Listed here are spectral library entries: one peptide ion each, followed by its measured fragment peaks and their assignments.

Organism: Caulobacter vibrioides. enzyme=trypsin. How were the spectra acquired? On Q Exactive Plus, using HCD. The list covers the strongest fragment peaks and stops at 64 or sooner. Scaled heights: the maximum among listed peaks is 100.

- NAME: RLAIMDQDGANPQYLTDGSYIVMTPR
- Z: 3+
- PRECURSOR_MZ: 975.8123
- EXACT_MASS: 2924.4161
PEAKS
[226.119, 54] <int(PQ)>
[233.129, 8]
[249.157, 6]
[272.171, 20] <y2>
[361.186, 6]
[373.220, 24] <y3>
[389.180, 29] <int(PQY)>
[454.311, 10] <b4>
[504.259, 11] <y4>
[586.359, 7]
[603.332, 36] <y5>
[603.809, 9]
[633.348, 7]
[633.846, 8]
[641.819, 6] <b12++>
[697.329, 12] <b13-NH3++>
[700.380, 9] <b6>
[716.413, 10] <y6>
[787.368, 8] <b14++>
[787.870, 8] <b14++ isotope>
[803.436, 8]
[879.475, 12] <y7>
[943.479, 10] <b8>
[966.505, 8] <y8>
[1020.512, 7]
[1023.531, 46] <y9>
[1071.525, 21] <b10>
[1138.551, 38] <y10>
[1163.547, 7]
[1168.559, 9] <b11-NH3>
[1185.562, 100] <b11>
[1239.609, 57] <y11>
[1240.598, 43]
[1352.672, 29] <y12>
[1353.680, 31] <y12 isotope>
[1410.672, 12] <b13>
[1459.738, 9]
[1474.686, 8]
[1515.742, 28] <y13>
Match confidence: 99%